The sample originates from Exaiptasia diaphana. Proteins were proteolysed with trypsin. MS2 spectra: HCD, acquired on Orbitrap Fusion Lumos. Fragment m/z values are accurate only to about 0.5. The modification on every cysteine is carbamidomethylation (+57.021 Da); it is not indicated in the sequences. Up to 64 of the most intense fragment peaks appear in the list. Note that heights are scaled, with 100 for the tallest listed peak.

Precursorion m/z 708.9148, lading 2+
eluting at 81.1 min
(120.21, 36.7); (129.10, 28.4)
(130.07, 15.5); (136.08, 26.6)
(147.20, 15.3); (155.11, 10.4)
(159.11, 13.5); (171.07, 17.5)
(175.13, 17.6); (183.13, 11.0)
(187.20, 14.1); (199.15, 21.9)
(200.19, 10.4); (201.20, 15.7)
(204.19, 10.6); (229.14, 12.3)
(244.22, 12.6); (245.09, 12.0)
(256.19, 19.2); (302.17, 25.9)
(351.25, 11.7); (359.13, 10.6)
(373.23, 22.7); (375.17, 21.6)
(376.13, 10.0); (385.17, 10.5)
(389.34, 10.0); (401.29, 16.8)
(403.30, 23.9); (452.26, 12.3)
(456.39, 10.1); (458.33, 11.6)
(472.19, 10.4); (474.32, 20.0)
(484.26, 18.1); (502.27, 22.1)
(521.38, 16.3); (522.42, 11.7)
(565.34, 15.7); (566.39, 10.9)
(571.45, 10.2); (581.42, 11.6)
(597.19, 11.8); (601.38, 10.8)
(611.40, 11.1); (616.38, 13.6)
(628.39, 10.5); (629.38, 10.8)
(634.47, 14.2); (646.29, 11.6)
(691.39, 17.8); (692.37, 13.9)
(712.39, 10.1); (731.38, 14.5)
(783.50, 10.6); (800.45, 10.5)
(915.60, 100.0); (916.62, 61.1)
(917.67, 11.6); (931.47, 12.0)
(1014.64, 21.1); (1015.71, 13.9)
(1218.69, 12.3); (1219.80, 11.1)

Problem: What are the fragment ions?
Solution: y1 +K at 147.20, y2 +G at 204.19, y3 +F at 351.25, y5 +GL at 521.38, y6 +L at 634.47, y9 +PAL at 915.60, y9 2+ at 458.33, y10 +V at 1014.64, y12 +GF at 1218.69, b2 +TP at 199.15, b3 +G at 256.19, b4 +F at 403.30, b5 +V at 502.27, b8 +PAL at 783.50, y2-NH3 at 187.20, y6-H2O at 616.38, b4-H2O at 385.17, b5-H2O at 484.26, a2 at 171.07, a4 at 375.17, a5 at 474.32, a6 at 571.45, b6-H2O or y11 2+ at 581.42, imm F at 120.21, y9 isotope at 916.62, y10 isotope at 1015.71, y12 isotope at 1219.80

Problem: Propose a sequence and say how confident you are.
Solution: TPGFVPALLGLFGK
Estimated confidence: 99%

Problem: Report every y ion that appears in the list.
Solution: y1, y2, y3, y5, y6, y9, y10 and y12.

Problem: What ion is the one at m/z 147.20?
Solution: m/z 147.20 is y1: the last residue (K), charge 1+.